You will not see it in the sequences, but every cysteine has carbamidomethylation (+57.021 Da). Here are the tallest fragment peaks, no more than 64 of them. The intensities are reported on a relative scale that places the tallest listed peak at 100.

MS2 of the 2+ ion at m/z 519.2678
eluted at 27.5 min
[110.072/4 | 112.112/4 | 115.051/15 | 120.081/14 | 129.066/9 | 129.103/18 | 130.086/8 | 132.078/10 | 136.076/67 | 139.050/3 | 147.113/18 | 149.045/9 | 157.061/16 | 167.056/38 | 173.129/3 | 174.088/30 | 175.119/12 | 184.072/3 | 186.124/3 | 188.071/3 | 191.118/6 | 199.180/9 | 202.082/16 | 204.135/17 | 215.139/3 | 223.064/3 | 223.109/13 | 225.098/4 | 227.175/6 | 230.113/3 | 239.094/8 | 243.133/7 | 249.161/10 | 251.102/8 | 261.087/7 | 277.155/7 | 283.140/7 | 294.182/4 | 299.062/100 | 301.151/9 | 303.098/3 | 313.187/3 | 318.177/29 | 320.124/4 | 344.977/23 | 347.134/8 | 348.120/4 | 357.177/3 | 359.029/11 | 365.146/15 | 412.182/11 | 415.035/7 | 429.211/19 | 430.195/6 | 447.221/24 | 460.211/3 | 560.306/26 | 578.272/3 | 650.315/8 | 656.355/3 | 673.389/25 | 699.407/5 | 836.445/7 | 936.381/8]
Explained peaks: y_1 at 147.11 | y_2 at 204.14 | y_3 at 318.18 | y_4 at 447.22 | y_5 at 560.31 | y_6 at 673.39 | y_7 at 836.45 | b_2 at 202.08 | b_3 at 365.15 | y_1-H2O at 129.10 | y_1-NH3 at 130.09 | y_2-H2O at 186.12 | y_3-NH3 at 301.15 | y_4-H2O at 429.21 | y_4-NH3 at 430.20 | b_2-H2O at 184.07 | b_3-H2O at 347.13 | b_3-NH3 at 348.12 | a_2 at 174.09 | internal-LI-CO at 199.18 | internal-IE-CO at 215.14 | internal-SY-CO at 223.11 | internal-LI at 227.18 | internal-IE at 243.13 | internal-YL-CO at 249.16 | internal-SY at 251.10 | internal-YL at 277.16 | internal-IEN at 357.18 | imm Y at 136.08
Best candidate: NSYLIENGK (prob. 99%)
PTMs: none
Chemical formula: C45H72N12O16
Precursor error: +2.0 ppm
Cleavages seen: 7 of 8
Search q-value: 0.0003
Source protein: TldD/PmbA (TPE_2188, S5ZPV5)
Residues: 377-385
Order not fixed by the main ion series: N1-S2

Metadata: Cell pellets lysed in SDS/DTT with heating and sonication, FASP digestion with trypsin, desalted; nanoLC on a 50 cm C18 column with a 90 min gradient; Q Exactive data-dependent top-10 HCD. Sample details: organism: Treponema pedis; material: cell pellet. Digested with trypsin. Acquisition instrument: Q Exactive.